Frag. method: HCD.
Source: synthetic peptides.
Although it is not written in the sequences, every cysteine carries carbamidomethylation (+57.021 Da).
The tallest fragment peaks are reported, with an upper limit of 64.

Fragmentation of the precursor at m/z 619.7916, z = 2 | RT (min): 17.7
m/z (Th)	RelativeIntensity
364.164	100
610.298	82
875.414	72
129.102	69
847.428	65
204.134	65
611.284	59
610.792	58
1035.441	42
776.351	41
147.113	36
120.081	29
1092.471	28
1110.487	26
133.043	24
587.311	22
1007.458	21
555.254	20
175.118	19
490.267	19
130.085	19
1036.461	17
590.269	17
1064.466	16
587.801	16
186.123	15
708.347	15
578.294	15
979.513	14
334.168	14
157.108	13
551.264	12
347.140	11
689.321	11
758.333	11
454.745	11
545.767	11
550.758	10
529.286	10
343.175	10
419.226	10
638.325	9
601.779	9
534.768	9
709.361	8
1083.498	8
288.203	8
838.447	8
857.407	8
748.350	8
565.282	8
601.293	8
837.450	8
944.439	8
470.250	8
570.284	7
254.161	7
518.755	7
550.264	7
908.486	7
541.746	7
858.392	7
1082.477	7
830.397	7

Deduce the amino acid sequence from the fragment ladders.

The 2+ precursor ion, m/z 619.7916, has neutral mass 1237.569 Da.

In the y series, reading runs from the C-terminus and begins at water plus a proton (19.018):
y1 147.113: +128.095 = K
y2 204.134: +57.021 = G
y3 364.164: +160.030 = C(+57.02)
y5 550.264: +186.100 = tentatively S + V, order unknown
y(n) 1082.477: +532.213 = a gap (residues unknown)
End of the y ladder to MH+: 156.10 = R

b series | from N-terminus | start H+ (1.007):
b2 254.161: +253.154 = tentatively P + R, order unknown
b4 529.286: +275.125 = tentatively F + Q, or K + M(+15.99), order unknown
b5 689.321: +160.035 = C(+57.02)
b6 776.351: +87.030 = S
b7 875.414: +99.063 = V
b8 1035.441: +160.027 = C(+57.02)
b9 1092.471: +57.030 = G
MH+ - H2O - last b ion: 128.09 = K

Between the cleavages of b 254.161 and y 1082.477, by the precursor mass: 97.05 = P

These singly charged ions give only part of the sequence: RP[275.125 Da]CSVCGK.

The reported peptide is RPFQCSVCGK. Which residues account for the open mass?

275.125: FQ, 275.127 by calculation
Its calculated mass is 1237.570 Da, and the precursor gives 1237.569.

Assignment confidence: 99%
Peak labels: 364.164 is y(3) | 875.414 is b(7) | 129.102 is y(1)-H2O | 847.428 is a(7) | 204.134 is y(2) | 611.284 is parent-NH3^2 | 610.792 is parent-H2O^2 | 1035.441 is b(8) | 776.351 is b(6) | 147.113 is y(1) | 120.081 is Imm-F | 1092.471 is b(9) | 133.043 is Imm-C(cam) | 1007.458 is a(8) | 130.085 is y(1)-NH3 | 1064.466 is y(9)-H2O | 186.123 is y(2)-H2O | 347.140 is y(3)-NH3 | 689.321 is b(5) | 758.333 is b(6)-H2O | 529.286 is b(4) | 857.407 is b(7)-H2O | 748.350 is a(6) | 254.161 is b(2) | 550.264 is y(5) | 541.746 is y(9)^2 | 858.392 is b(7)-NH3 | 1082.477 is y(9)